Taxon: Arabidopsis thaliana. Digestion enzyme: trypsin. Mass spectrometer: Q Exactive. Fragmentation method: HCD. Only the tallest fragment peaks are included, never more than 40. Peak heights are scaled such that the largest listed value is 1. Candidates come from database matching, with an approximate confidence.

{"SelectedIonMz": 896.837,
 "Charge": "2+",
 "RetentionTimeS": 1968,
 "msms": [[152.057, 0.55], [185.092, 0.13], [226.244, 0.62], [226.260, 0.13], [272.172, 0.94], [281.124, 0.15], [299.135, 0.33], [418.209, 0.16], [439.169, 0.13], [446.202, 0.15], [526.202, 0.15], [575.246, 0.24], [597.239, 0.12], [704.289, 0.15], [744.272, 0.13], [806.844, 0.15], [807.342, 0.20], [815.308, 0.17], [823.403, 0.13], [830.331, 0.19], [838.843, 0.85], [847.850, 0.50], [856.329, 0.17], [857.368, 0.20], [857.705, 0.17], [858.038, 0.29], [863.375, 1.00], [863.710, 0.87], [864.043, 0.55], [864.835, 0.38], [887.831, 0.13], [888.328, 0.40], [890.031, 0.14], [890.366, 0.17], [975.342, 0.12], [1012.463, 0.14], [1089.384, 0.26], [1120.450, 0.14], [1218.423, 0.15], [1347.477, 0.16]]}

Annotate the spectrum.
b2 185.092, y2 272.172, b3-H2O 281.124, b3 299.135, a4 418.209, y3 439.169, b4 446.202, y4 526.202, b5 575.246, y5 597.239, b6 704.289, y6 744.272, y7 815.308, precursor-H3PO4^2 847.850, precursor-CH4SO^2 864.835, precursor-H2O^2 887.831, precursor-NH3^2 888.328, y8 975.342, y9 1089.384, y10-H3PO4 1120.450, y10 1218.423, y11 1347.477

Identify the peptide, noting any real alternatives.
PSNFEENC(cam)AM(ox)ASS(ph)PR (prob. 98%)